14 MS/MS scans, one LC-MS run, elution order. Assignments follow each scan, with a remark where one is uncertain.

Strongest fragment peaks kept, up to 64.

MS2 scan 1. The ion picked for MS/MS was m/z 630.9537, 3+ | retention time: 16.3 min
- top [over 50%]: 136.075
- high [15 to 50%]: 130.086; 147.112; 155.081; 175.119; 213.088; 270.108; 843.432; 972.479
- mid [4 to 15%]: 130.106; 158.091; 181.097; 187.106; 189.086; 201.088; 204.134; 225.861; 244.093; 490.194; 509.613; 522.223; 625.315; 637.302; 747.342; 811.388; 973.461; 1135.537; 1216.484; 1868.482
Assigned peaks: [(147.112, "y1"), (843.432, "y7"), (972.479, "y8"), (1135.537, "y9"), (747.342, "y13^2"), (811.388, "y14^2"), (155.081, "b2"), (270.108, "b3"), (130.086, "y1-NH3"), (187.106, "int VS"), (201.088, "int AE"), (213.088, "int PD"), (244.093, "int DQ"), (136.075, "imm Y")]
Putative IDs:
  GPDQGDVSYESH(+15.99)QAEKK | very low

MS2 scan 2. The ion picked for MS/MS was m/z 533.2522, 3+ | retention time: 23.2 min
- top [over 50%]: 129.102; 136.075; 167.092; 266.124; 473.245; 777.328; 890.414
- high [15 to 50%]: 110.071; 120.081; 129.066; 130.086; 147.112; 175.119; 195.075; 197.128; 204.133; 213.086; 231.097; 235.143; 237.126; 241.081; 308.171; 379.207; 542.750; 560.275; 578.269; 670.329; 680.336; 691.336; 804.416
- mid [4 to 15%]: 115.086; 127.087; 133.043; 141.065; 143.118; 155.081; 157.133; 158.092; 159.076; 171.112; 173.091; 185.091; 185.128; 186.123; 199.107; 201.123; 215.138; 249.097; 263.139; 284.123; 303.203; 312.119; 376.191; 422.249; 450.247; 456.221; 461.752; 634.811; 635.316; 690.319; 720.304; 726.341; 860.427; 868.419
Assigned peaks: [(175.119, "y1"), (376.191, "y3"), (473.245, "y4"), (237.126, "y4^2"), (560.275, "y5"), (720.304, "y6"), (777.328, "y7"), (890.414, "y8"), (542.750, "y9^2"), (578.269, "y10^2"), (634.811, "y11^2"), (670.329, "y12^2"), (158.092, "y1-NH3"), (456.221, "y4-NH3"), (726.341, "y13-NH3^2"), (241.081, "b2-H2O"), (312.119, "b3-H2O"), (690.319, "b6-H2O"), (860.427, "b8-H2O"), (231.097, "a2"), (379.207, "int LAH(+57.02)"), (450.247, "int ALAH(+57.02)"), (110.071, "imm H"), (133.043, "imm C(cam)"), (635.316, "y11^2 13C")]
Putative IDs:
  EEALAH(+57.02)LGC(+57.02)SPNSR | high
Calculated monoisotopic mass: 1596.7315 Da
Matched intensity: 44%
Source protein: Cation-transporting P-type ATPase N-terminal domain-containing protein (PTTT1_LOCUS34253, A0A8J9X4D7)
Organism: Phaeodactylum tricornutum
Order taken from the database: N12-S13

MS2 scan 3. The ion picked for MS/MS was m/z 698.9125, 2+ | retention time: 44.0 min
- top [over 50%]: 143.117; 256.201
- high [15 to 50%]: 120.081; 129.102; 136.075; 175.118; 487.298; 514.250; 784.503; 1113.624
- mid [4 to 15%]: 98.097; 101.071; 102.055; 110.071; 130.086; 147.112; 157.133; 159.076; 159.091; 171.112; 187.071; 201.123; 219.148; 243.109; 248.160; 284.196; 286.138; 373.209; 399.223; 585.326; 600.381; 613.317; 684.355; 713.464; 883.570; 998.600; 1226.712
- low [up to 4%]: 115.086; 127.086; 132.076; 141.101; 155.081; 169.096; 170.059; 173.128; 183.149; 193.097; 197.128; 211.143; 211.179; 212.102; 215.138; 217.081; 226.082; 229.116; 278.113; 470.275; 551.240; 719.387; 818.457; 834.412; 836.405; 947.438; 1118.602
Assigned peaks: [(175.118, "y1"), (487.298, "y4"), (600.381, "y5"), (713.464, "y6"), (784.503, "y7"), (883.570, "y8"), (998.600, "y9"), (1113.624, "y10"), (1226.712, "y11"), (171.112, "b1"), (284.196, "b2"), (399.223, "b3"), (514.250, "b4"), (613.317, "b5"), (684.355, "b6"), (470.275, "y4-NH3"), (143.117, "a1"), (256.201, "a2"), (585.326, "a5"), (183.149, "int LP-CO"), (201.123, "int ID-CO"), (211.143, "int LP"), (229.116, "int ID"), (286.138, "int DVA")]
Putative IDs:
  (+57.02)-IIDDVAILPSKR | high
Calculated monoisotopic mass: 1395.8086 Da
Matched intensity: 62%
Source protein: 40S ribosomal protein S17 (PTTT1_LOCUS51607, A0A8J9X8E5)
Organism: Phaeodactylum tricornutum
Order taken from the database: P9-K11

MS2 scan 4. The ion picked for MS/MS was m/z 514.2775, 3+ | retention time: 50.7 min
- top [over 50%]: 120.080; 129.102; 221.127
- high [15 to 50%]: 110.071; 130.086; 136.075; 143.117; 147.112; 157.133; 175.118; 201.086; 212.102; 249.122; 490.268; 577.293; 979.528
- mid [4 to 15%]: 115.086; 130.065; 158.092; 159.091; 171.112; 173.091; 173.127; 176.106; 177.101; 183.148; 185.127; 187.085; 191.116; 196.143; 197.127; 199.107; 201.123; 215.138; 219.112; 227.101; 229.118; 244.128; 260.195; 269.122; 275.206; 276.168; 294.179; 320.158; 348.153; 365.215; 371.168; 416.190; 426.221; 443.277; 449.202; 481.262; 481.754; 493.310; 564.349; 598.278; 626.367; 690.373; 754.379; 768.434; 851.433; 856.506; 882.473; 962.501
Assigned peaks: none
Putative IDs: none found

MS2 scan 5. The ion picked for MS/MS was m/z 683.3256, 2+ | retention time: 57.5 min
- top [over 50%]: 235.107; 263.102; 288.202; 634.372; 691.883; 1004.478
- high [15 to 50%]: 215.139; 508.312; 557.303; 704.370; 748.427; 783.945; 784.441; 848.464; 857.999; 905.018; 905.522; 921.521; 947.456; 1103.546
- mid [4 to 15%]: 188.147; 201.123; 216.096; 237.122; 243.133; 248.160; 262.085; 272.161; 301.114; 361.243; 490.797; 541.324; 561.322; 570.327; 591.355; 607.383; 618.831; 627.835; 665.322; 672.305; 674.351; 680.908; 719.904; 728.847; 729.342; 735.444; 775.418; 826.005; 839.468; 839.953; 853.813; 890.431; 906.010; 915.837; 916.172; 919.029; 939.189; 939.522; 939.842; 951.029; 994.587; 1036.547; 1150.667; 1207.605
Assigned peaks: [(288.202, "y2"), (557.303, "y5"), (704.370, "y6"), (890.431, "y7"), (947.456, "y8"), (1004.478, "y9"), (1103.546, "y10"), (263.102, "b2"), (235.107, "a2"), (301.114, "int GGE(+57.02)")]
Putative IDs:
  DFVGGE(+57.02)FPGDLR | moderate

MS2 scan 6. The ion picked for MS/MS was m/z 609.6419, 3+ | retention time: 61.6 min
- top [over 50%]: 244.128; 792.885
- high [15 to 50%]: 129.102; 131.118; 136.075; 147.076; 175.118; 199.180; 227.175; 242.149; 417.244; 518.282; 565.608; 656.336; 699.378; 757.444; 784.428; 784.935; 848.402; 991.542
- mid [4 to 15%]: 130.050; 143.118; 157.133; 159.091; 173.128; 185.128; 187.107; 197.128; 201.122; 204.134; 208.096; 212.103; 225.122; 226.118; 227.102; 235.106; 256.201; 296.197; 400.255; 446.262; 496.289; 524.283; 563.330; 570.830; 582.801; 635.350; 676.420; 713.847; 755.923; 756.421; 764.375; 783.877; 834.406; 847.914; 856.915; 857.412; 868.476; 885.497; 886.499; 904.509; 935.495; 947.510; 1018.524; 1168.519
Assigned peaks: [(175.118, "y1"), (417.244, "y3"), (518.282, "y8^2"), (582.801, "y9^2"), (656.336, "y10^2"), (713.847, "y11^2"), (764.375, "y12^2"), (792.885, "y13^2"), (856.915, "y14^2"), (242.149, "b2"), (834.406, "y6-NH3"), (1018.524, "y8-NH3"), (783.877, "y13-H2O^2"), (847.914, "y14-H2O^2"), (848.402, "y14-NH3^2"), (225.122, "b2-NH3"), (136.075, "imm Y"), (857.412, "y14^2 13C")]
Putative IDs:
  IQGTDFEALYRDLER with an M+1 precursor | very high
Calculated monoisotopic mass: 1824.9006 Da
Matched intensity: 39%
Source protein: glutamate synthase (ferredoxin) (GltX, B7GAZ5)
Organism: Phaeodactylum tricornutum
Order taken from the database: A8-D12, L13-E14

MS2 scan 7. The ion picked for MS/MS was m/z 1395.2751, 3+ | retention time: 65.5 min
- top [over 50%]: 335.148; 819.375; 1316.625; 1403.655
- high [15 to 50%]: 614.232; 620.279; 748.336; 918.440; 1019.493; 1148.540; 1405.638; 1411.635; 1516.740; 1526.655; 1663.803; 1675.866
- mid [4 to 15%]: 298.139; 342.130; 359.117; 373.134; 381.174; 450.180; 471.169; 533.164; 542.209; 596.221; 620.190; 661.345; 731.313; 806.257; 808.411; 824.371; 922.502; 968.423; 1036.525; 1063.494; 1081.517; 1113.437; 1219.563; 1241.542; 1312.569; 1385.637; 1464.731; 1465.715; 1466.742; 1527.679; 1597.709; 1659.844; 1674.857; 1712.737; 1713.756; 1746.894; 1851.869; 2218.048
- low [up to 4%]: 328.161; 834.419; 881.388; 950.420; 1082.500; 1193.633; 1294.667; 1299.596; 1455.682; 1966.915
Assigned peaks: [(335.148, "y2"), (450.180, "y3"), (620.279, "y5"), (748.336, "y6"), (819.375, "y7"), (918.440, "y8"), (1019.493, "y9"), (1148.540, "y10"), (1219.563, "y11"), (1316.625, "y12"), (1403.655, "y13"), (1516.740, "y14"), (1663.803, "y15"), (1851.869, "y17"), (1966.915, "y18"), (614.232, "b6"), (824.371, "b8"), (881.388, "b9"), (968.423, "b10"), (1081.517, "b11"), (1241.542, "b12"), (1312.569, "b13"), (1411.635, "b14"), (1526.655, "b15"), (1597.709, "b16"), (1712.737, "b17"), (731.313, "y6-NH3"), (1299.596, "y12-NH3"), (1385.637, "y13-H2O"), (596.221, "b6-H2O"), (950.420, "b10-H2O"), (1063.494, "b11-H2O"), (298.139, "int PAE"), (373.134, "int QED"), (533.164, "int C(+57.02)QED")]
Putative IDs:
  TGAC(+57.02)SHPLGSIC(+57.02)AVDADSC(+57.02)QEDSTFLSPAETVAQGLDC(+57.02)R with an M+1 precursor | very high
Calculated monoisotopic mass: 4181.8035 Da
Matched intensity: 74%
Source protein: Cell surface protein (PHATRDRAFT_52498, B7G9B2)
Organism: Phaeodactylum tricornutum
Order taken from the database: T1-H6, P7-L8, S18-E21, S23-T24, G35-L36, C38-R39

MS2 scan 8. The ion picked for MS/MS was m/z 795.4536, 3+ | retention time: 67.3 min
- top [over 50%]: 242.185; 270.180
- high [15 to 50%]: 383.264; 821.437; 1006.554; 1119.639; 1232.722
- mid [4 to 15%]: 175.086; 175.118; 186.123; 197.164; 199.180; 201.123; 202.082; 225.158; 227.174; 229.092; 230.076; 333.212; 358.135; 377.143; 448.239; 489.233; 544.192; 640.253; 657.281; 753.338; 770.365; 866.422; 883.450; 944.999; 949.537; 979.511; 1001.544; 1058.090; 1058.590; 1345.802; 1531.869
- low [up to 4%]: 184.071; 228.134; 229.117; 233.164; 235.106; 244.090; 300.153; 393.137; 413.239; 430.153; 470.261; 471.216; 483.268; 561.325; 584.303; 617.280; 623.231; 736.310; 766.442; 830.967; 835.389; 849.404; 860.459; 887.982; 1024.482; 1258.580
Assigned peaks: [(333.212, "y3"), (448.239, "y4"), (561.325, "y5"), (821.437, "y7"), (949.537, "y8"), (1006.554, "y9"), (1119.639, "y10"), (1232.722, "y11"), (1345.802, "y12"), (1531.869, "y14"), (766.442, "y14^2"), (830.967, "y15^2"), (887.982, "y16^2"), (944.999, "y17^2"), (1001.544, "y18^2"), (1058.090, "y19^2"), (270.180, "b2"), (383.264, "b3"), (242.185, "a2"), (186.123, "int GK"), (199.180, "int LL-CO"), (201.123, "int LD-CO"), (227.174, "int LL"), (228.134, "int LN"), (229.092, "int NN"), (229.117, "int LD"), (244.090, "int NE"), (300.153, "int GEI"), (358.135, "int NNE"), (413.239, "int GEIL"), (430.153, "int NEGE"), (471.216, "int LNNE"), (489.233, "int PYLD"), (1058.590, "y19^2 13C")]
Putative IDs:
  (+57.02)-VLLLNNEGEILIGKPYLDSVK | moderate

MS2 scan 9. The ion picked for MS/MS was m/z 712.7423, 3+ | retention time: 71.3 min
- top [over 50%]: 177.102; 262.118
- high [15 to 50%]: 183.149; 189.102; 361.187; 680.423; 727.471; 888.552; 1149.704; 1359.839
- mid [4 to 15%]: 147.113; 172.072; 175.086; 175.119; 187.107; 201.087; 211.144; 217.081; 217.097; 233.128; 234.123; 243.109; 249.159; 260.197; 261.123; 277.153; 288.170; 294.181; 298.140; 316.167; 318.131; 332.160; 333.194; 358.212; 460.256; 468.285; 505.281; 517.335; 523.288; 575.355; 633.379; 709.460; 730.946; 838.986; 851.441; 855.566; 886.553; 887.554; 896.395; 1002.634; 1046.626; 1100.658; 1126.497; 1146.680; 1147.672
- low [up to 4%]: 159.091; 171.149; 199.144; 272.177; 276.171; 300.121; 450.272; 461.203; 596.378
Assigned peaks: [(147.113, "y1"), (260.197, "y2"), (517.335, "y5"), (727.471, "y7"), (855.566, "y8"), (1002.634, "y9"), (1149.704, "y10"), (575.355, "y10^2"), (1359.839, "y12"), (680.423, "y12^2"), (730.946, "y13^2"), (838.986, "y15^2"), (262.118, "b2"), (361.187, "b3"), (460.256, "b4"), (709.460, "y7-H2O"), (177.102, "a1"), (234.123, "a2"), (333.194, "a3"), (171.149, "int VV-CO"), (183.149, "int PI-CO"), (187.107, "int VS"), (199.144, "int VV"), (211.144, "int PI"), (217.081, "int SE"), (276.171, "int FK"), (300.121, "int SET-H2O"), (318.131, "int SET"), (358.212, "int PIF"), (468.285, "int PIGTV"), (505.281, "int PIFF"), (633.379, "int PIFFK")]
Putative IDs:
  (+57.02)-FGVVSETPIFFKPIGTVIK | moderate

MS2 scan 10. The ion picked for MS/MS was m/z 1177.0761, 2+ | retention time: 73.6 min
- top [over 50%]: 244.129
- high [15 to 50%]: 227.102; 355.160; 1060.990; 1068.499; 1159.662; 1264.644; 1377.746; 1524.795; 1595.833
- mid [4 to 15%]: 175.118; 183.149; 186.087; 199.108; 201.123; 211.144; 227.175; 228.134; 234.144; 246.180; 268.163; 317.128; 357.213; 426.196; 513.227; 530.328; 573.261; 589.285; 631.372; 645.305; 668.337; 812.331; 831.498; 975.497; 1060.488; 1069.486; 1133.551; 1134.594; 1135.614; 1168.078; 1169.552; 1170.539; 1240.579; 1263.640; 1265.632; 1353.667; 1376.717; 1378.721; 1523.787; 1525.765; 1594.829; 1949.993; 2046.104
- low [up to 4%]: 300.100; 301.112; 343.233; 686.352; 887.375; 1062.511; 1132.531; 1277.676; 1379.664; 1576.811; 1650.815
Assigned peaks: [(246.180, "y2"), (530.328, "y5"), (631.372, "y6"), (831.498, "y8"), (1134.594, "y11"), (1263.640, "y12"), (1376.717, "y13"), (1523.787, "y14"), (1594.829, "y15"), (186.087, "b2"), (317.128, "b3"), (1576.811, "y15-H2O"), (300.100, "b3-NH3"), (812.331, "b8-NH3"), (355.160, "int PEQ"), (426.196, "int PEQA"), (686.352, "int PEQAFL"), (1264.644, "y12 13C"), (1524.795, "y14 13C"), (1595.833, "y15 13C")]
Putative IDs:
  QGMSPEQAFLESSESITGNIVK with an M+1 precursor | very high
Calculated monoisotopic mass: 2351.1315 Da
Matched intensity: 32%
Order taken from the database: Q1-G2, S4-Q7, S12-E14, S15-I16, G18-I20, V21-K22

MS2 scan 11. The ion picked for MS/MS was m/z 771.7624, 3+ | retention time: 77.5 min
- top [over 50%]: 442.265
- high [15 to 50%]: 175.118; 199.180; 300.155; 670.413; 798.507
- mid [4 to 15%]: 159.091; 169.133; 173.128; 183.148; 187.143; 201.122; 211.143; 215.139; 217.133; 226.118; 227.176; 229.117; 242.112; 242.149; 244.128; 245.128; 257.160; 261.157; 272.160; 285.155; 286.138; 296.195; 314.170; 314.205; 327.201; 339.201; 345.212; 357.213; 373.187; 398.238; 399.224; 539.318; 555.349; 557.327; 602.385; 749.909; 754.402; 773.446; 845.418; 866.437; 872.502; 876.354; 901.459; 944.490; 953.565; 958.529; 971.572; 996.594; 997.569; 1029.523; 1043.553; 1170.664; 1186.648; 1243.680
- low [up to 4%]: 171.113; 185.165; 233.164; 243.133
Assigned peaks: [(345.212, "y3"), (442.265, "y4"), (555.349, "y5"), (953.565, "y9"), (244.128, "b2"), (357.213, "b3"), (557.327, "b5"), (670.413, "b6"), (327.201, "y3-H2O"), (226.118, "b2-H2O"), (339.201, "b3-H2O"), (539.318, "b5-H2O"), (286.138, "int ADV"), (296.195, "int ISL-H2O"), (314.205, "int ISL"), (373.187, "int PFQ"), (399.224, "int ADVL")]
Putative IDs:
  DKISLIPFQGEMADVLLPPTK with an M+1 precursor | high
Calculated monoisotopic mass: 2311.2498 Da
Matched intensity: 36%
Source protein: Mg-protoporphyrin IX chelatase (PHATRDRAFT_50740, B7FTA2)
Organism: Phaeodactylum tricornutum
Order taken from the database: D1-K2, S4-L5, P7-M12, A13-L16, P19-K21

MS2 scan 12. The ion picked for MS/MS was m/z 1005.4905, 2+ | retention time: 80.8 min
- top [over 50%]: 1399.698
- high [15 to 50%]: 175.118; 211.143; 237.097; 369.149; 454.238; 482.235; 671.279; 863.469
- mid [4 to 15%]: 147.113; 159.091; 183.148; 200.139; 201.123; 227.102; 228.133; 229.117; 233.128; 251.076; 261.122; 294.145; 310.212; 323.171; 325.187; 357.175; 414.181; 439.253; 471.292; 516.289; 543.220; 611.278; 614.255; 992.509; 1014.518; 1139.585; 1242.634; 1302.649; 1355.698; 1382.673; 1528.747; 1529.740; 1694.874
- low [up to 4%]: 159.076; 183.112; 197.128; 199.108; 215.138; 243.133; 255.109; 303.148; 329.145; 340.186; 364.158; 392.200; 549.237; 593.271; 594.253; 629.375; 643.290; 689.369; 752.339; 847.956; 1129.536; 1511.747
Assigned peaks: [(175.118, "y1"), (516.289, "y4"), (629.375, "y5"), (863.469, "y7"), (992.509, "y8"), (1139.585, "y9"), (1302.649, "y10"), (1399.698, "y11"), (1528.747, "y12"), (255.109, "b2"), (369.149, "b3"), (482.235, "b4"), (611.278, "b5"), (1382.673, "y11-NH3"), (237.097, "b2-H2O"), (593.271, "b5-H2O"), (594.253, "b5-NH3"), (454.238, "a4"), (199.108, "int EP-CO"), (200.139, "int NL-CO"), (215.138, "int LE-CO"), (227.102, "int EP"), (228.133, "int NL"), (233.128, "int PY-CO"), (243.133, "int LE"), (261.122, "int PY"), (340.186, "int LEP"), (357.175, "int NLE"), (1529.740, "y12 13C")]
Putative IDs:
  TH(+15.99)NLEPYFESFINNLR | moderate

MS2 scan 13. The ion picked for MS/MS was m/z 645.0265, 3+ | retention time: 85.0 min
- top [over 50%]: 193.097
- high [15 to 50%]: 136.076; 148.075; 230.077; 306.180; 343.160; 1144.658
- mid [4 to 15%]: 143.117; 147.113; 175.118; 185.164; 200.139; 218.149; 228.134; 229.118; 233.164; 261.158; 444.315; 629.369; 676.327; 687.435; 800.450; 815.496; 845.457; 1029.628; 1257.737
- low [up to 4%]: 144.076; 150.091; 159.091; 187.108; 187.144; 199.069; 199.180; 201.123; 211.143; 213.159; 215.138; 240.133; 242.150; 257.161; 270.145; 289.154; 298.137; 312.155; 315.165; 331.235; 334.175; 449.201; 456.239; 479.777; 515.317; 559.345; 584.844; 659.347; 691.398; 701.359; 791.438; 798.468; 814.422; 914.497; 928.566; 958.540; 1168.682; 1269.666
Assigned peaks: [(147.113, "y1"), (218.149, "y2"), (331.235, "y3"), (444.315, "y4"), (559.345, "y5"), (687.435, "y6"), (815.496, "y7"), (928.566, "y8"), (1029.628, "y9"), (515.317, "y9^2"), (1144.658, "y10"), (1257.737, "y11"), (629.369, "y11^2"), (800.450, "y14^2"), (334.175, "b2"), (449.201, "b3"), (676.327, "b5"), (200.139, "y2-H2O"), (201.123, "y2-NH3"), (798.468, "y7-NH3"), (791.438, "y14-H2O^2"), (193.097, "a1"), (306.180, "a2"), (187.144, "int TI-CO"), (215.138, "int TI"), (228.134, "int NL"), (229.118, "int ID"), (230.077, "int DN"), (242.150, "int IQ"), (257.161, "int QK"), (343.160, "int IDN"), (136.076, "imm Y")]
Putative IDs:
  (+57.02)-YIDNLLDTIQKDLLAK | moderate

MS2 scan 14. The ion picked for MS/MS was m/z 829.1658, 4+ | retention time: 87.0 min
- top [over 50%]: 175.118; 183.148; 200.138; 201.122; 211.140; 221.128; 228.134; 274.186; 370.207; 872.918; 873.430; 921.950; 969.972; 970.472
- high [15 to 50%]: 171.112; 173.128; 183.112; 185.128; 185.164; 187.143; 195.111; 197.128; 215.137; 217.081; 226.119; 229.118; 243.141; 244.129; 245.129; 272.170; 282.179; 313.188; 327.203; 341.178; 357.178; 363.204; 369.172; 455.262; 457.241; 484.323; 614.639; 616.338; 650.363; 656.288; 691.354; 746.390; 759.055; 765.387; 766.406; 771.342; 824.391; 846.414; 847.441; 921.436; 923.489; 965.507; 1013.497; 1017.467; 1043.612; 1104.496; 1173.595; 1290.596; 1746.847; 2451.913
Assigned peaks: [(175.118, "y1"), (650.363, "y5"), (765.387, "y6"), (1017.467, "y8"), (1104.496, "y9"), (1290.596, "y10"), (824.391, "y13^2"), (872.918, "y14^2"), (921.436, "y15^2"), (614.639, "y15^3"), (969.972, "y16^2"), (221.128, "a2"), (228.134, "int GVA"), (369.172, "int PDGV"), (455.262, "int PLFP"), (970.472, "y16^2 13C")]
Putative IDs:
  TFPLFPDGVATDIPPPPFLWSHDDQYLAR with an M+1 precursor | high
Calculated monoisotopic mass: 3311.6291 Da
Matched intensity: 33%
Source protein: RRM domain-containing protein (PTTT1_LOCUS53452, A0A8J9TZX2)
Organism: Phaeodactylum tricornutum
Order taken from the database: T1-I13, P17-L19, H22-D23, Q25-A28

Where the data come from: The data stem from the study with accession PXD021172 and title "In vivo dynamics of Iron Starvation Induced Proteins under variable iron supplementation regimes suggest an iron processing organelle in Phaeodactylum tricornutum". The sample was taken from Phaeodactylum tricornutum. Digest: trypsin. Spectra were acquired on Q Exactive Plus.